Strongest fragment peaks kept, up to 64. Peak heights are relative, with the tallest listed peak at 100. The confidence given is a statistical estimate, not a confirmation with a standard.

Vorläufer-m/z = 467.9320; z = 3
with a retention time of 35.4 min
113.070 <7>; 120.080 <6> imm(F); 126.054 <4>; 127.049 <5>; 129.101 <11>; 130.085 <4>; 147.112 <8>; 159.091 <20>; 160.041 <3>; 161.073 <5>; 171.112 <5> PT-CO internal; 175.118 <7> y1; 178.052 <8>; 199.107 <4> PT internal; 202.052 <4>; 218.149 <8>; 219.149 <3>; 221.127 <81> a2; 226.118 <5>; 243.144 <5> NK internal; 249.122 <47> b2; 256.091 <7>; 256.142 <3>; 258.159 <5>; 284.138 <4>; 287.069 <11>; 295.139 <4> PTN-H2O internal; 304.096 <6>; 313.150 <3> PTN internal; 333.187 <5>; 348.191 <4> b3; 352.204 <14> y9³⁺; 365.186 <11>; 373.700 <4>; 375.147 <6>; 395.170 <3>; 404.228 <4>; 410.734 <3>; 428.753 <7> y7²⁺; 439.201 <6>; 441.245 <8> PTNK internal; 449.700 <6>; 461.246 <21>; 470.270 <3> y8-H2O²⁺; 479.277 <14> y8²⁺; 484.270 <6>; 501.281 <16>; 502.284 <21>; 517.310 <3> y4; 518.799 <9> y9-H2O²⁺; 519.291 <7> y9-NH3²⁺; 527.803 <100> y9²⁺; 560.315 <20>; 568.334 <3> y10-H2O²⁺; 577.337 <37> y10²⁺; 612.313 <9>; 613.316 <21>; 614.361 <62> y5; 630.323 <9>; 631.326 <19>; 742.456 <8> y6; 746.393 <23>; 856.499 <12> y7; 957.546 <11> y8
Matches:
1) TFVPTNKPTIQR 99%
Modifications: none | Calculated mass: 1400.7776 Da | Intensity explained: 58% | Bond coverage: 8 of 11 | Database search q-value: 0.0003 | Observed mass: 1400.774 Da | Order not shown by the fragments: T1-F2, T9-Q11

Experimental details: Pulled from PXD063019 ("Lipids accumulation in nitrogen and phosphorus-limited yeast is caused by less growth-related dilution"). The study's record names Yarrowia lipolytica and Rhodotorula toruloides. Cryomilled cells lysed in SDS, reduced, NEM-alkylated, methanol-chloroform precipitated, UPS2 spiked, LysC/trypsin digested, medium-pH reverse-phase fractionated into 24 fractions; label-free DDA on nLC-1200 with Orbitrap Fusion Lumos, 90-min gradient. The sample: strain: IFO0880; material: cells; method: label-free data-dependent acquisition, Orbitrap Fusion Lumos. Protein cleavage by trypsin. Peptide fragmentation: HCD.